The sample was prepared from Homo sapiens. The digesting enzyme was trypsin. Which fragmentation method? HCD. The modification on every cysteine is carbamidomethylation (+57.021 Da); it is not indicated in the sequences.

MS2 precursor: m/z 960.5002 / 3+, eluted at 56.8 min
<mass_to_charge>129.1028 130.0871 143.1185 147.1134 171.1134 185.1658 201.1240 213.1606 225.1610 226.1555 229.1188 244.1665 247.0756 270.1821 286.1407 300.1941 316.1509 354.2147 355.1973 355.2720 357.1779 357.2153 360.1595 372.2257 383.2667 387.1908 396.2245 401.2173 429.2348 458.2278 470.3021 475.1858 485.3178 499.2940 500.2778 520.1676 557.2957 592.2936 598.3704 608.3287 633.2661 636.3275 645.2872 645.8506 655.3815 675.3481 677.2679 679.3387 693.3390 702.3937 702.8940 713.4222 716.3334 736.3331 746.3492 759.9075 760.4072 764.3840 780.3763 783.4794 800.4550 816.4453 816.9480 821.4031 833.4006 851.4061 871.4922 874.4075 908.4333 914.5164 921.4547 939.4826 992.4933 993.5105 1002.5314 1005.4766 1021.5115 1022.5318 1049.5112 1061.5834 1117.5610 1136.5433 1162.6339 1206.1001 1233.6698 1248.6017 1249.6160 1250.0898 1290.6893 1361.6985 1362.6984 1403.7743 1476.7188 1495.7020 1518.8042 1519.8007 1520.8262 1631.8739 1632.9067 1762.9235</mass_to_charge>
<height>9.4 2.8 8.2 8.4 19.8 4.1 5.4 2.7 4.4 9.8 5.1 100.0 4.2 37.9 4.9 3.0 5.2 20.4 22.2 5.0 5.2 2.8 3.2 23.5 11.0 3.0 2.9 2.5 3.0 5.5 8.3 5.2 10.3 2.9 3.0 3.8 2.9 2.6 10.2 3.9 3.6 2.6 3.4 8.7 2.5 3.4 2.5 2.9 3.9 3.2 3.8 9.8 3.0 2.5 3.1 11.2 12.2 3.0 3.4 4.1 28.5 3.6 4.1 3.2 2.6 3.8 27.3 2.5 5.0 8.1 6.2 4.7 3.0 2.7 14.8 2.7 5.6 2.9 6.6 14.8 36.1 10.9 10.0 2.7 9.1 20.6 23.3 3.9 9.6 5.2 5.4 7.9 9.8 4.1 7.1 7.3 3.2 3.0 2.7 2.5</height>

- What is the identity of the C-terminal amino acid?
  Lysine [K].

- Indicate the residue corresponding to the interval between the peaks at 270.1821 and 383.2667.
  Delta = 113.0846; match: leucine or isoleucine (L/I) (residue mass 113.0841).

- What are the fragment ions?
  129.10 y1-H2O | 130.09 y1-NH3 | 143.12 a2 | 147.11 y1 | 171.11 b2 | 185.17 internal VI-CO | 201.12 internal IS | 213.16 internal VI | 226.16 y2-H2O | 229.12 internal ID | 244.17 y2 | 247.08 internal MD | 270.18 b3 | 286.14 internal GID | 300.19 internal VIS | 316.15 internal SDI | 354.21 y3-H2O | 355.20 y3-NH3 | 355.27 a4 | 357.18 internal AGID | 357.22 y6++ | 360.16 internal DLM | 372.23 y3 | 383.27 b4 | 387.19 internal ASDI | 429.23 internal SDIL | 470.30 b5 | 475.19 internal DLMD | 608.33 b13-H2O++ | 645.85 b14++ | 655.38 b8 | 702.39 b15++ | 702.89 b15++ M+1 | 713.42 y6 | 759.91 b16++ | 760.41 b16++ M+1 | 783.48 b9 | 800.46 y7 | 816.45 b17++ | 816.95 b17++ M+1 | 871.49 y8 | 914.52 b10 | 939.48 b19++ | 1002.53 y9 | 1061.58 b11 | 1117.56 y10 | 1162.63 b12 | 1233.67 b13 | 1248.60 y11 | 1249.62 y11 M+1 | 1290.69 b14 | 1361.70 y12 | 1362.70 y12 M+1 | 1403.77 b15 | 1476.72 y13 | 1518.80 b16 | 1519.80 b16 M+1 | 1762.92 b18

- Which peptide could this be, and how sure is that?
  AVVISGAGKMFTAGIDLMDMASDILQPK, firm

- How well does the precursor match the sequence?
  Calc. m/z 960.4954, error +5.0 ppm.